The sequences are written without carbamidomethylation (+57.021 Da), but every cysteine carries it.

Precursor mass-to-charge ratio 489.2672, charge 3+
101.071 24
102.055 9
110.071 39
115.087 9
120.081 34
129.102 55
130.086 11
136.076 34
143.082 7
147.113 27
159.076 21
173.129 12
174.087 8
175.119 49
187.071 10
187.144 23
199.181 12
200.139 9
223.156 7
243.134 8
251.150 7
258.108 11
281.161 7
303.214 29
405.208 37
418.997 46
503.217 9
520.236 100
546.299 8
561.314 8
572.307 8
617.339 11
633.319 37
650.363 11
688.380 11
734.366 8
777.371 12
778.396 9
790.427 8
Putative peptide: HLLQSAQAAAGDKR
Certainty: almost certain, 99%
Theoretical neutral mass: 1464.7797 Da; Mass error: +0.0 ppm; Bonds covered: 7 of 13; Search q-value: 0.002; Protein match: DIOX_N domain-containing protein (lin-40, O61907); Neutral mass: 1464.780 Da; Order taken from the database: H1-L2, L3-A6, A10-D12
Fragment ions:
| m/z | ion |
|---|---|
| 175.12 | y1 |
| 303.21 | y2 |
| 546.30 | y5 |
| 617.34 | y6 |
| 688.38 | y7 |
| 251.15 | b2 |
| 650.36 | b6 |
| 561.31 | b5-H2O |
| 281.16 | b5-H2O(2+) |
| 223.16 | a2 |
| 101.07 | immonium Q |
| 110.07 | immonium H |

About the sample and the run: Species of origin: Caenorhabditis elegans. Sample details: material: whole animals, neuronal proteins labelled by TurboID; genotype: pkc-1(nj3) loss of function; pan-neuronal TurboID; time: young adult; extract: streptavidin-enriched proteins, total peptides. Digestion of the proteins employed trypsin. Spectra from Q Exactive HF, fragmentation method HCD.